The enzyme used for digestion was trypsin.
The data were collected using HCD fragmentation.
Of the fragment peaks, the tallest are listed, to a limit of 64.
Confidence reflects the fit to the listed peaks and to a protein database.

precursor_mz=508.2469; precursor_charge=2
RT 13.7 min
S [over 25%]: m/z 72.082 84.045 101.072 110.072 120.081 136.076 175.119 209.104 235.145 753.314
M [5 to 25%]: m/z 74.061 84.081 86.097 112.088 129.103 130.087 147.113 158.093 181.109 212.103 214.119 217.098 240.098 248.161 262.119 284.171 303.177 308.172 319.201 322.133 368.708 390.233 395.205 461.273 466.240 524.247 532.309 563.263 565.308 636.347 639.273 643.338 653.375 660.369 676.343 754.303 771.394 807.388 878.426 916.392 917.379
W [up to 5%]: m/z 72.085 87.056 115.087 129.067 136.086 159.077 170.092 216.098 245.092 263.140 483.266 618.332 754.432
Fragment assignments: y1 = 175.119, y2 = 303.177, y4 = 563.263, y5 = 676.343, y6 = 807.388, y7 = 878.426, b2 = 209.104, y1-NH3 = 158.093, b3-H2O = 322.133, a2 = 181.109, E-H2O immonium = 84.045, L/I immonium = 86.097, Q immonium = 101.072, H immonium = 110.072, R-NH3 immonium = 112.088
Possible peptides:
1. HAMLMEQR	99%
Explained intensity: 36%
Cleavages seen: 6 of 7
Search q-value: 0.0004
Order not fixed by the main ion series: M5-E6
Likely co-fragmented peptide: GIHTGVATQQAAAATK, charge 3, m/z 508.94; its peaks: y1 = 147.113, y2 = 248.161, b3 = 308.172, y3 = 319.201, y4 = 390.233, y5 = 461.273, b5 = 466.240, y6 = 532.309, b6 = 565.308, b7 = 636.347, y7 = 660.369